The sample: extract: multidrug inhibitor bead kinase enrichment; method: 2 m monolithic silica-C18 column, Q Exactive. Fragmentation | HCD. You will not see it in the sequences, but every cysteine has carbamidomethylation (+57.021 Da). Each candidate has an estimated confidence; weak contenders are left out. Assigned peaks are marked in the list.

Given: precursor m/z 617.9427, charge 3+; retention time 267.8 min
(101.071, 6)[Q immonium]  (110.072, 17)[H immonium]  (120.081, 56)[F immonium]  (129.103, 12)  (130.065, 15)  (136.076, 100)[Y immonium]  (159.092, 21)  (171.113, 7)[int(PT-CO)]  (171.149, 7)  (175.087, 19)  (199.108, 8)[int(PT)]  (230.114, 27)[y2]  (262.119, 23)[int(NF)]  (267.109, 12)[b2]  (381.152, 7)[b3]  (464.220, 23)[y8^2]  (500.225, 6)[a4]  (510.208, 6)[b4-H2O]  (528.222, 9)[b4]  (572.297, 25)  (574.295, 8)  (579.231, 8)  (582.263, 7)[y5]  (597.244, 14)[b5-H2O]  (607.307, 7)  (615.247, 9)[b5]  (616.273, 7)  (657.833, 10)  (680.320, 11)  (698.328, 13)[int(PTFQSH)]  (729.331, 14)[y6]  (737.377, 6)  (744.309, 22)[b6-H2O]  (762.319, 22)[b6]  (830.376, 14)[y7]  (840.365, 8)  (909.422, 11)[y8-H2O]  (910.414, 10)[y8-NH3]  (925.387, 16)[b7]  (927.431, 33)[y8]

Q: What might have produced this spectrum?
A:
- EHNFSFYPTFQSHPN, very high, 99%

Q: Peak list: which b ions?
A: b2, b3, b4, b5, b6 and b7.

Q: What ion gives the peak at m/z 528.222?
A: At m/z 528.222: b4, corresponding to the first 4 residues (EHNF), charge 1+.

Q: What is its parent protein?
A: Receptor-type tyrosine-protein kinase FLT3 (FLT3, P36888), residues 720 to 734.

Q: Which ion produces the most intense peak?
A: m/z 136.076 is labelled Y immonium, which refers to the immonium ion of tyrosine.